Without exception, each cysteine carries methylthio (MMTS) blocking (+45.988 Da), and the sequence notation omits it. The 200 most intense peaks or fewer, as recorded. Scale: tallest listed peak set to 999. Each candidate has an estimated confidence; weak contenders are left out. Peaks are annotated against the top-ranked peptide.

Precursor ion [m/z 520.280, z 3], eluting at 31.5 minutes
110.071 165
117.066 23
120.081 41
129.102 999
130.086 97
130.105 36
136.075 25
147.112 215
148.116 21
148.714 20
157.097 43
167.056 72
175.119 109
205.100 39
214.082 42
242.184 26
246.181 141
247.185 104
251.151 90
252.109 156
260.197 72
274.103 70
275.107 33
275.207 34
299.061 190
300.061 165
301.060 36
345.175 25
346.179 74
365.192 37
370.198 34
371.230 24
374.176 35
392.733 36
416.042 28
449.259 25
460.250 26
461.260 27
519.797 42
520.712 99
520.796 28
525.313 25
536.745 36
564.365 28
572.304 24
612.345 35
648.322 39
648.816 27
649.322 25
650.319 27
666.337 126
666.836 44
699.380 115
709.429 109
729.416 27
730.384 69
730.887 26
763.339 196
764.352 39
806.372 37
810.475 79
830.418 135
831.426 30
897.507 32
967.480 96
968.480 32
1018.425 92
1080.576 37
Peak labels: 147.112 y1 +K; 260.197 y2 +L; 525.313 y4 +HQ; 612.345 y5 +S; 699.380 y6 +S; 830.418 y7 +M; 967.480 y8 +H; 1080.576 y9 +L; 666.337 y11++ +NH; 730.384 y12++ +K; 729.416 b6; 650.319 b11++; 129.102 y1-H2O; 130.086 y1-NH3; 242.184 y2-H2O; 371.230 y3-NH3; 461.260 b4-H2O; 365.192 NHL internal; 110.071 imm H; 130.105 y1-H2O iso1; 148.116 y1 iso1; 666.836 y11++ iso1; 730.887 y12++ iso1; 831.426 y7 iso1; 968.480 y8 iso1
Proposed sequence: VKNHLHMSSHQLK (0.99)
PTMs: none; Molecular formula: C67H111N23O18S; Calculated mass: 1557.8198 Da; Protein's organism: Saccharomyces cerevisiae

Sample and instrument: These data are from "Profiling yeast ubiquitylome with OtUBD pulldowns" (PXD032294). Species sampled: Saccharomyces cerevisiae. Sample details: material: whole cell lysate, affinity pulldown eluate; medium: YPD; time: mid-exponential phase. enzyme=trypsin. The data come from Q Exactive.